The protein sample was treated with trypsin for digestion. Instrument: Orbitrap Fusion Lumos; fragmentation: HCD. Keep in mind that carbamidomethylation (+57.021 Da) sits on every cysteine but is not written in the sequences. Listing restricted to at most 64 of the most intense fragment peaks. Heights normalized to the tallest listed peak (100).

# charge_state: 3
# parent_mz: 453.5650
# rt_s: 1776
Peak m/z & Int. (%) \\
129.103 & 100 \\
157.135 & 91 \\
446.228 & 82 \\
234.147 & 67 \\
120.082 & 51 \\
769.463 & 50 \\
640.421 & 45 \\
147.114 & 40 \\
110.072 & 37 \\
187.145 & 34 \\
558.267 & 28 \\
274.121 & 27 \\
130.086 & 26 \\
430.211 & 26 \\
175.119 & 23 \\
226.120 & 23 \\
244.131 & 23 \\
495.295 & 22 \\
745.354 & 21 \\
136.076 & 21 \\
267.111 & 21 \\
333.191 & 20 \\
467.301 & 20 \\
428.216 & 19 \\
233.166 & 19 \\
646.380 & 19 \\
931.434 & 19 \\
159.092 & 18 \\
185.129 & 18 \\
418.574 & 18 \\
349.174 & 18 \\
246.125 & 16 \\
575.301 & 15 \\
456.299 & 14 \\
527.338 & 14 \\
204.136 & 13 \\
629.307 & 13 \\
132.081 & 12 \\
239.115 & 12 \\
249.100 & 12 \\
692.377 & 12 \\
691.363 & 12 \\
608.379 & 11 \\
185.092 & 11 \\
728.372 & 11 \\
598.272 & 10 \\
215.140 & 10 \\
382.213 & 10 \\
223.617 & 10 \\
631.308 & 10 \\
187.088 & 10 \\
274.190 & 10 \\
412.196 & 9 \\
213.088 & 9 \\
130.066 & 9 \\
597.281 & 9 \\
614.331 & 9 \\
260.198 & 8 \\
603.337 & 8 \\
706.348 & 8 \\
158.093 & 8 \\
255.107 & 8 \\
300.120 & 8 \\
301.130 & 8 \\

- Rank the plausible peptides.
  AIDKWNANPN[Deamidated]SK, probability 99%

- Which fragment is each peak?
  129.103 = y1-H2O; 130.086 = y1-NH3; 147.114 = y1; 157.135 = a2; 159.092 = immonium W; 185.129 = b2; 223.617 = y4++; 234.147 = y2; 300.120 = PN[Deamidated]S internal; 349.174 = y3; 428.216 = y4-H2O; 430.211 = DKW internal; 446.228 = y4; 598.272 = b11-NH3++; 614.331 = b5; 631.308 = y6; 728.372 = b6; 745.354 = y7; 931.434 = y8

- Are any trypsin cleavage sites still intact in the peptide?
  Count: 1. Location: after K4.

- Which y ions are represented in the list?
  y1, y2, y3, y4, y6, y7 and y8.